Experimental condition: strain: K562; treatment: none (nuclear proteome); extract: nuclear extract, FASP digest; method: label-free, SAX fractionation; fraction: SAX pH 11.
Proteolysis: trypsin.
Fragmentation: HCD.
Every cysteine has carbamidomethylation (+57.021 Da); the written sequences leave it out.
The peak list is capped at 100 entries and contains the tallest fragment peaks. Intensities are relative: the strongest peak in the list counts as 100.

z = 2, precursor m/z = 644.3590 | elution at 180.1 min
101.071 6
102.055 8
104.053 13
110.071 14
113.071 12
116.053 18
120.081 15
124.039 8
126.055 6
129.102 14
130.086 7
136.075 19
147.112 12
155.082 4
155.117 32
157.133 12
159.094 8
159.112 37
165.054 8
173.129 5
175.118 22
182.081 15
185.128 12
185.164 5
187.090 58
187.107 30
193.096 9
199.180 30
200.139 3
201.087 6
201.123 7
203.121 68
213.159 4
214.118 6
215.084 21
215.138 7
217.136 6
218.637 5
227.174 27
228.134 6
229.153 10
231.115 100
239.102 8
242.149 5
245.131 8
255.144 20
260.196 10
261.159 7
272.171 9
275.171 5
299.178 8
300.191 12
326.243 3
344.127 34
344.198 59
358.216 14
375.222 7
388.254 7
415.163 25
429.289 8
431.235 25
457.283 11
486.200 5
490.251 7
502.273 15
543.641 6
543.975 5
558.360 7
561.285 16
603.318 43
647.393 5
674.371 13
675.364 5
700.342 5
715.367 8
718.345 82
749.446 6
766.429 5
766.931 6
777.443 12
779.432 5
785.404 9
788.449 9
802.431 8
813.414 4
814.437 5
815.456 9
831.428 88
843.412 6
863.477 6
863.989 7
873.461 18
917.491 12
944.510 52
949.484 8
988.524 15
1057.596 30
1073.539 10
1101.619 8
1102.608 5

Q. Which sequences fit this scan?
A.
1. VMLLLDTAGGAAR | 99%

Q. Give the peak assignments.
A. 104.053 M immonium | 175.118 y_1 | 203.121 a_2 | 231.115 b_2 | 344.198 b_3 | 358.216 MLL internal | 429.289 a_4 | 431.235 y_5 | 457.283 b_4 | 502.273 y_6 | 603.318 y_7 | 718.345 y_8 | 813.414 y_9-18 | 831.428 y_9 | 944.510 y_10 | 1057.596 y_11

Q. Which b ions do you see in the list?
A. b2, b3 and b4.

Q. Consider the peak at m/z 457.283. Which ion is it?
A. The annotation at m/z 457.283 is b_4, which stands for the first 4 residues (VMLL), charge 1+.